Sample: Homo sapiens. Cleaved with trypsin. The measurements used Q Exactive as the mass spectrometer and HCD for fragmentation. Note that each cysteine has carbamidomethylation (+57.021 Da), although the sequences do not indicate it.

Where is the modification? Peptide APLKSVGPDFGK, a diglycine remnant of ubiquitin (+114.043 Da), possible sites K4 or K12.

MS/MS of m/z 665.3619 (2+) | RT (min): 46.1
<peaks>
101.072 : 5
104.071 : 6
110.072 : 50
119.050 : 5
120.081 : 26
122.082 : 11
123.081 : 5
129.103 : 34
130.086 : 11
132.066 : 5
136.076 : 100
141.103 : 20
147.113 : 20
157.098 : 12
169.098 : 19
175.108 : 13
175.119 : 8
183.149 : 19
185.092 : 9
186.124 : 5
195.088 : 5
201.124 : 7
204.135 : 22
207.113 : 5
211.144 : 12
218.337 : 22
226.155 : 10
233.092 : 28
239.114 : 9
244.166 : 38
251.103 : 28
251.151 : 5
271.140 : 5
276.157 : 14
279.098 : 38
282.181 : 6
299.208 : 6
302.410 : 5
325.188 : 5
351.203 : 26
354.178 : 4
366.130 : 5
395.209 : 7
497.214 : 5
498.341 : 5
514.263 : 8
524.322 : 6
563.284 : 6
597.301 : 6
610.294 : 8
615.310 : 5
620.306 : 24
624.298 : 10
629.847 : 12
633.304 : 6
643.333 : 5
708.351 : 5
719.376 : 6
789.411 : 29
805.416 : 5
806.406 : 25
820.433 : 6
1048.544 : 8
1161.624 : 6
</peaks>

The modification is on K4: APLK(gg)SVGPDFGK. Putting the modification on K4 matches y3 at 351.203, y6 at 620.306 and y8 at 806.406; putting it on K12 does not.

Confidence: 99%
Peaks accounted for: 147.113 -> y1 | 204.135 -> y2 | 351.203 -> y3 | 563.284 -> y5 | 620.306 -> y6 | 719.376 -> y7 | 806.406 -> y8 | 1048.544 -> y9 | 1161.624 -> y10 | 629.847 -> y11^2+ | 169.098 -> b2 | 282.181 -> b3 | 524.322 -> b4 | 129.103 -> y1-H2O | 130.086 -> y1-NH3 | 186.124 -> y2-H2O | 141.103 -> a2 | 120.081 -> immonium F